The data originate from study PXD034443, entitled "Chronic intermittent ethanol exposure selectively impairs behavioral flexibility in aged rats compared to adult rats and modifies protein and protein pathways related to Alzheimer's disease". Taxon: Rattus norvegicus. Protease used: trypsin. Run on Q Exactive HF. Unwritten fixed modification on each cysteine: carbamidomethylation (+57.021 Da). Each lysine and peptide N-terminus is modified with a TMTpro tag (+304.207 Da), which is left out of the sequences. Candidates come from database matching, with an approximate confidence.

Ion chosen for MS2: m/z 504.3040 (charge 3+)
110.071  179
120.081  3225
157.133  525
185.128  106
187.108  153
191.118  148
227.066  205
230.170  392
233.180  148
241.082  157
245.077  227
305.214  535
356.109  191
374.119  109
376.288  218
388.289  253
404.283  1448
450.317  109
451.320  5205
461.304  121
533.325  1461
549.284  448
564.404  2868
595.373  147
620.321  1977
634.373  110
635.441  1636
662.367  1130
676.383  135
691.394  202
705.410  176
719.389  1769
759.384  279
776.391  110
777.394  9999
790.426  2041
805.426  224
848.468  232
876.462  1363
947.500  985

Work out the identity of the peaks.
451.320 y1 +K | 564.404 y2 +L | 635.441 y3 +A | 404.283 b1 +V | 533.325 b2 +E | 662.367 b3 +E | 777.394 b4 +D | 876.462 b5 +V | 947.500 b6 +A | 759.384 b4-H2O | 376.288 a1 | 634.373 a3 | 848.468 a5 | 157.133 int AL-CO | 185.128 int AL | 227.066 int ED-H2O | 245.077 int ED | 356.109 int EED-H2O | 374.119 int EED | 305.214 cleaved tag

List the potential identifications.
{"VEEDVALK": "99%"}

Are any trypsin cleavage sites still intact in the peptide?
Missed sites: 0.

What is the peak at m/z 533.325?
The ion b2 gives the peak at m/z 533.325; it corresponds to the first 2 residues (VE), charge 1+.